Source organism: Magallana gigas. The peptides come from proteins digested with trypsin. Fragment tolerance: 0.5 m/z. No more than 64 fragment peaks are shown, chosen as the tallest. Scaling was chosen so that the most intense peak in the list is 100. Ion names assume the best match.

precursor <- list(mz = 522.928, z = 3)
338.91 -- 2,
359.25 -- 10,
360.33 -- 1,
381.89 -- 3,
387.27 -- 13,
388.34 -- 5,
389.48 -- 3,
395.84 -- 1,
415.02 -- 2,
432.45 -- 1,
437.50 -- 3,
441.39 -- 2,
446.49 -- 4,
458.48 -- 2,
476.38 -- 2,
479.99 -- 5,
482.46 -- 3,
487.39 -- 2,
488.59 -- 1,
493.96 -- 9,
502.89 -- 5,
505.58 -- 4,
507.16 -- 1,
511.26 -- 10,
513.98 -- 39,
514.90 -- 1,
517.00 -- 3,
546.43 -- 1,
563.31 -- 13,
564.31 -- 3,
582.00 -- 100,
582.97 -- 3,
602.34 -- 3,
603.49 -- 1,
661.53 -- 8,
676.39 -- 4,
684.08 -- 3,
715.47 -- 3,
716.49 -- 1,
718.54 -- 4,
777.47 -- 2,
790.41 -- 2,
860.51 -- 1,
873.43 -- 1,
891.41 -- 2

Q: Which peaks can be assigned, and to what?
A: 338.91 is y6 2+, 446.49 is b7 2+, 493.96 is b8-H2O 2+, 502.89 is b8 2+, 563.31 is y5, 564.31 is y5 isotope, 676.39 is y6, 777.47 is y7, 790.41 is b6, 891.41 is b7

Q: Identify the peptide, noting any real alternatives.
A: NLHDYFTISETVK
Confidence: highly likely, 90%

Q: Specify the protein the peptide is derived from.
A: Zinc transporter 1 (A0A8W8N332), residues 326 to 338 (other genes whose proteins hold it: 3).

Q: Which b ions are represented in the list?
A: b6, b7 and b8.

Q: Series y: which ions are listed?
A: y5, y6 and y7.